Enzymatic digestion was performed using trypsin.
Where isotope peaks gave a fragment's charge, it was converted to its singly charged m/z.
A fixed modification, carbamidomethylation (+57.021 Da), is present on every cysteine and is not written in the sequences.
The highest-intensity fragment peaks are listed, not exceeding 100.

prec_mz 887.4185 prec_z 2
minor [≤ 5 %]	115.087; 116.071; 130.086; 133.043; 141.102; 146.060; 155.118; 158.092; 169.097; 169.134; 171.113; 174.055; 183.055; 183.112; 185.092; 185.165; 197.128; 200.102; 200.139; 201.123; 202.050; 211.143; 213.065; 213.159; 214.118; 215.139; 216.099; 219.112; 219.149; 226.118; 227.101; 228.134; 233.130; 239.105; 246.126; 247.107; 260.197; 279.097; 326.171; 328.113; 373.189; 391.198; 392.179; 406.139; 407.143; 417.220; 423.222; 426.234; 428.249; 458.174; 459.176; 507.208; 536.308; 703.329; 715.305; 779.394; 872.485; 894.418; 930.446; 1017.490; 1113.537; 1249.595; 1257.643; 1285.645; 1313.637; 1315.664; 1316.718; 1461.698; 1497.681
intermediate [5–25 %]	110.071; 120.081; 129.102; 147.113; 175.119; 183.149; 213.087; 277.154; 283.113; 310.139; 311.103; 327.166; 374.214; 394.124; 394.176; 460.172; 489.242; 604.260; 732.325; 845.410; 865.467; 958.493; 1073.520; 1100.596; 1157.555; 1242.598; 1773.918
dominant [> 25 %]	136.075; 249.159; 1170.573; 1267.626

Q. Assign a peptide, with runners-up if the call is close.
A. IYDDPPDILQDDAQR (0.99)

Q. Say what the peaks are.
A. y11 1267.626 | b10 1170.573 | immonium Y 136.075 | a2 249.159 | y3 374.214 | y7 845.410 | y1 175.119 | y8 958.493 | b2 277.154 | y4 489.242 | y6 732.325 | int. DPP 310.139 | int. DP 213.087 | y9 1073.520 | int. YDD 394.124 | b5 604.260 | int. DP-CO 185.092 | int. PDI 326.171 | int. PPDI 423.222 | int. DDP 328.113 | int. YD 279.097 | b3 392.179 | b4 507.208 | int. PPDIL 536.308 | y6-NH3 715.305 | y1-NH3 158.092 | y13 1497.681 | int. AQ 200.102

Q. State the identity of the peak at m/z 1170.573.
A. The peak at m/z 1170.573 is b10: the first 10 residues (IYDDPPDILQ), charge 1+.